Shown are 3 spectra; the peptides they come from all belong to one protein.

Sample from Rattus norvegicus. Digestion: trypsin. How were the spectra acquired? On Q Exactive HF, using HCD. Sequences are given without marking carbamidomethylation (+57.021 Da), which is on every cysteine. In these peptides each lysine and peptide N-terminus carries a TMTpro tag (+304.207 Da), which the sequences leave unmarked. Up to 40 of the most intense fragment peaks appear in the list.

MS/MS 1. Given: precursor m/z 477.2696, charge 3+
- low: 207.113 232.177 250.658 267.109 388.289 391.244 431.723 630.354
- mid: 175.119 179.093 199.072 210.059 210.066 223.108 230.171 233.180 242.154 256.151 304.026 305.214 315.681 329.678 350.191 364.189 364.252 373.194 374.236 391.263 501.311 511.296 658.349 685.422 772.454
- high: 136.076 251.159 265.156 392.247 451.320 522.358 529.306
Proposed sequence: SHESYAK [99%]
Assignments: 451.320 -> y1, 522.358 -> y2, 685.422 -> y3, 772.454 -> y4, 392.247 -> b1, 529.306 -> b2, 265.156 -> b2^2+, 658.349 -> b3, 329.678 -> b3^2+, 373.194 -> b4^2+, 511.296 -> b2-H2O, 256.151 -> b2-H2O^2+, 364.189 -> b4-H2O^2+, 364.252 -> a1, 501.311 -> a2, 630.354 -> a3, 267.109 -> internal HE, 136.076 -> immonium Y, 305.214 -> intact tag

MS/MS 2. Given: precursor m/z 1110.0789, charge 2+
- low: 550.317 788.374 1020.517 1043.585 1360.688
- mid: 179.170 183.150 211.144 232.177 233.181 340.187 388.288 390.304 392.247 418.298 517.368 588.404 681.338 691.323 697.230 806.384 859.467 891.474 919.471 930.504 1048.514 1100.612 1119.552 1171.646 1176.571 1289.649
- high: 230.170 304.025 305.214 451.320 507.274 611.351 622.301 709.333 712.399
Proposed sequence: SDDSPLEAGLAFTCK [99%]
Assignments: 451.320 -> y1, 611.351 -> y2, 712.399 -> y3, 859.467 -> y4, 930.504 -> y5, 1043.585 -> y6, 1100.612 -> y7, 1171.646 -> y8, 392.247 -> b1, 507.274 -> b2, 622.301 -> b3, 709.333 -> b4, 806.384 -> b5, 919.471 -> b6, 1048.514 -> b7, 1119.552 -> b8, 1176.571 -> b9, 1289.649 -> b10, 1360.688 -> b11, 691.323 -> b4-H2O, 788.374 -> b5-H2O, 681.338 -> a4, 891.474 -> a6, 1020.517 -> a7, 183.150 -> internal PL-CO, 211.144 -> internal PL, 340.187 -> internal PLE, 305.214 -> intact tag

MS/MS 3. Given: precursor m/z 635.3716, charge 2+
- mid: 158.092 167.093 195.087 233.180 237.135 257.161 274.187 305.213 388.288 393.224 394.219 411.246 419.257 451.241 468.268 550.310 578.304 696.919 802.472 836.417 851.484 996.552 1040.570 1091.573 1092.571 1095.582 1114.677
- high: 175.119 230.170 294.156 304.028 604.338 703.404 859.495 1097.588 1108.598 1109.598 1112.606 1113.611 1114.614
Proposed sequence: NGQVVGHVR [99%]
Assignments: 175.119 -> y1, 274.187 -> y2, 411.246 -> y3, 468.268 -> y4, 851.484 -> y8, 419.257 -> b1, 604.338 -> b3, 703.404 -> b4, 802.472 -> b5, 859.495 -> b6, 996.552 -> b7, 158.092 -> y1-NH3, 257.161 -> y2-NH3, 394.219 -> y3-NH3, 451.241 -> y4-NH3, 550.310 -> y5-NH3, 294.156 -> internal VGH, 393.224 -> internal VVGH, 305.213 -> intact tag

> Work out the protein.
Sarcosine dehydrogenase, mitochondrial (Sardh, Q64380).

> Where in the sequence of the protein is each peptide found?
SHESYAK (461-467), SDDSPLEAGLAFTCK (787-801), NGQVVGHVR (846-854).

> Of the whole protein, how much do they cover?
3% of the protein: 31 of 919 residues.